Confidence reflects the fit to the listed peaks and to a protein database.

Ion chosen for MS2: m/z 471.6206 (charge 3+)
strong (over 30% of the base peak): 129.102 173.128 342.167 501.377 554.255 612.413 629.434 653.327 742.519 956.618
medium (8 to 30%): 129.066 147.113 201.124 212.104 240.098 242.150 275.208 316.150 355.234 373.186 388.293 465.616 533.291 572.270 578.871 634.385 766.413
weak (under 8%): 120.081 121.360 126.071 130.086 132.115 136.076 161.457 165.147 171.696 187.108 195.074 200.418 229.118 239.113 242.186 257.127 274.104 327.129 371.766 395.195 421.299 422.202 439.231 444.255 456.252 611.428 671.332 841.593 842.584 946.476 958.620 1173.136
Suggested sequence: QQSLDVIQLLKK (prob. 99%)
Formula: C63H113N17O19
Precursor mass error: +0.1 ppm
Intensity explained: 81%
Ions assigned:
129.10 y1-H2O+
130.09 y1-NH3+
147.11 y1+
173.13 int(SL-CO)
201.12 int(SL)
229.12 int(LD)
239.11 b2-H2O+
240.10 b2-NH3+
242.15 int(IQ)
242.19 int(LK)
257.13 b2+
275.21 y2+
316.15 int(SLD)
327.13 b3-NH3+
355.23 int(IQL)
371.77 y6++
388.29 y3+
421.30 y7++
439.23 b4-H2O+
465.62 precursor-H2O+++
501.38 y4+
554.26 b5-H2O+
572.27 b5+
578.87 y10++
612.41 y5-NH3+
629.43 y5+
634.39 y11-NH3++
653.33 b6-H2O+
671.33 b6+
742.52 y6+
766.41 b7-H2O+
841.59 y7+
956.62 y8+

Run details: Species listed for the study: Spodoptera frugiperda and Trichoplusia ni. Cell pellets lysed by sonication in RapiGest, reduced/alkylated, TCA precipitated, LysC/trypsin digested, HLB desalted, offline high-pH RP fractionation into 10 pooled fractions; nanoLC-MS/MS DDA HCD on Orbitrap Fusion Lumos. Sample conditions: strain: High Five; material: cells; extract: tryptic peptides, high pH reversed-phase prefractionated; method: MaxQuant Andromeda peak list, HCD FTMS. Enzyme: trypsin. Multiply charged fragments may be listed at their singly charged m/z, since the data were charge-deconvoluted.